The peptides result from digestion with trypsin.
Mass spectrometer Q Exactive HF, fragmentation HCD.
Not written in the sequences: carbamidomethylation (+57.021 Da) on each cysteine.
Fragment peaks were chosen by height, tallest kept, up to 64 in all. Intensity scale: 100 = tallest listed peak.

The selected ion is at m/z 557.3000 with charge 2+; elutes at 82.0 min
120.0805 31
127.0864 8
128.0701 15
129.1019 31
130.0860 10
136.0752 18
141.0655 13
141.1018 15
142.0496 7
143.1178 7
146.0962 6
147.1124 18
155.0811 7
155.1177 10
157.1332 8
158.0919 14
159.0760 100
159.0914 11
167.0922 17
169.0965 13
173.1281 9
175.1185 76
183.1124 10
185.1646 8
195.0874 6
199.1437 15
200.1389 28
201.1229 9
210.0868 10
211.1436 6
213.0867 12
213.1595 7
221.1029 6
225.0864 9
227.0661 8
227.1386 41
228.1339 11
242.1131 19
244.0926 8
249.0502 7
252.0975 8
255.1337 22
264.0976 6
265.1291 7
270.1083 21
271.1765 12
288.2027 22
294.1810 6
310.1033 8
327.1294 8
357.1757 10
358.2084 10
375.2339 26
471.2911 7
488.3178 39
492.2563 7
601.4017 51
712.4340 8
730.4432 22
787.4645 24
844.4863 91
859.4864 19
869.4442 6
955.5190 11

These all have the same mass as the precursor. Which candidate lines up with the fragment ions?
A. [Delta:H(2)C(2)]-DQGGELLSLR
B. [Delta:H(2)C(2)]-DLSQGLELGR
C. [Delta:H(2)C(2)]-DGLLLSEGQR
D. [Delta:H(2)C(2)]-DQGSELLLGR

Answer: A

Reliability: 90%
Peak labels: {"175.1185": "y1", "288.2027": "y2", "375.2339": "y3", "488.3178": "y4", "601.4017": "y5", "730.4432": "y6", "787.4645": "y7", "844.4863": "y8", "142.0496": "b1", "270.1083": "b2", "327.1294": "b3", "158.0919": "y1-NH3", "271.1765": "y2-NH3", "358.2084": "y3-NH3", "471.2911": "y4-NH3", "712.4340": "y6-H2O", "955.5190": "y9-NH3", "252.0975": "b2-H2O", "310.1033": "b3-NH3", "242.1131": "a2", "173.1281": "internal LS-CO", "183.1124": "internal LS-H2O", "201.1229": "internal LS", "244.0926": "internal GGE", "357.1757": "internal GGEL"}